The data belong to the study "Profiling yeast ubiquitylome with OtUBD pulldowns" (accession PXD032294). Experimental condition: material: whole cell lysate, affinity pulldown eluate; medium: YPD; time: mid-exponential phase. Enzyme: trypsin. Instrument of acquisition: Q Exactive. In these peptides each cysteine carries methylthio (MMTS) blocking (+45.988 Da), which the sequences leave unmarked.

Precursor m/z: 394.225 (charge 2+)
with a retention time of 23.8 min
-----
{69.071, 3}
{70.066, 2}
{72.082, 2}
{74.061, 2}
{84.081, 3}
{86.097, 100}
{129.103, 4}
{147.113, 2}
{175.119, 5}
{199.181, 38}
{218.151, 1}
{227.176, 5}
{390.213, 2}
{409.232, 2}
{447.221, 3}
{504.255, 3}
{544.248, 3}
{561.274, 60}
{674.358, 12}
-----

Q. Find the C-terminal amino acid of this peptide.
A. Arginine, i.e. R.

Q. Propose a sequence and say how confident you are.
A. IIGNSQR, probability 0.99

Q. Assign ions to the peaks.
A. L/I immonium (86.097) | y1 (175.119) | a2 (199.181) | b2 (227.176) | y3 (390.213) | y4 (504.255) | y5-NH3 (544.248) | y5 (561.274) | y6 (674.358)

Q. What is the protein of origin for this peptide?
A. Partitioning protein REP1 (REP1, P03871), residues 279 to 285.

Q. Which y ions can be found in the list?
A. y1, y3, y4, y5 and y6.